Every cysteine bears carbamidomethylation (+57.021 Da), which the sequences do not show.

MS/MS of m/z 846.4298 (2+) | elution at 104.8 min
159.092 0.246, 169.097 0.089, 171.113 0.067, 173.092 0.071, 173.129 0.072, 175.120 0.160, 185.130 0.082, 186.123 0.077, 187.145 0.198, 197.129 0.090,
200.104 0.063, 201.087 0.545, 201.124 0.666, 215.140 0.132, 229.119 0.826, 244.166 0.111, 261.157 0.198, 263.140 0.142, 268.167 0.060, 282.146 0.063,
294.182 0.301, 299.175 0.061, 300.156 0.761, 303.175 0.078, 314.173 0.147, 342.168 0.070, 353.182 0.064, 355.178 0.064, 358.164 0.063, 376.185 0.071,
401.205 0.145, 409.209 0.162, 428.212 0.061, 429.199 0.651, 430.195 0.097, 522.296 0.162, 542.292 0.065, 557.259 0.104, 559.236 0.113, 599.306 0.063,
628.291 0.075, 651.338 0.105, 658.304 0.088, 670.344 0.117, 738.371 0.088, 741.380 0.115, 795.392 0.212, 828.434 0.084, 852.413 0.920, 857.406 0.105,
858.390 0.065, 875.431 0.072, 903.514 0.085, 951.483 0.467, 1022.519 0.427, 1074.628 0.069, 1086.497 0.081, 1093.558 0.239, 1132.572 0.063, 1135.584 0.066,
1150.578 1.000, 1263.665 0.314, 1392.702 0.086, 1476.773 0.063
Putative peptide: DLAEIGAAVGGSELDFK
How sure: 0.99
Calculated monoisotopic mass: 1690.8414 Da
Mass error: +2.2 ppm
Backbone bonds with an ion: 14 of 16
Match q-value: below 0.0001
Source protein: Kinesin-like protein (100144600, A1E129)
Protein positions: 565-581
Species: Bombyx mori
Order not shown by the fragments: D1-L2, F16-K17
Peak identities: y12 (1150.578), y8 (852.413), b2 (229.119), b3 (300.156), a2 (201.124), b4 (429.199), AE internal (201.087), y9 (951.483), y10 (1022.519), y13 (1263.665), y2 (294.182), y11 (1093.558), y7 (795.392), y3 (409.209), y4 (522.296), LAE internal (314.173), a4 (401.205), b7 (670.344), b8 (741.380), y5 (651.338), y6 (738.371), y14 (1392.702), LA internal (185.130), AE-CO internal (173.092), IG internal (171.113), y12-H2O (1132.572), b6 (599.306), ELD internal (358.164), b3-H2O (282.146), GAA internal (200.104), GAAV internal (299.175)

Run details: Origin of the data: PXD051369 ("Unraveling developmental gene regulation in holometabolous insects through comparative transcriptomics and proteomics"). Material from Bombyx mori was analysed. The protein sample was treated with trypsin for digestion. Measured on Orbitrap Exploris 480 (HCD).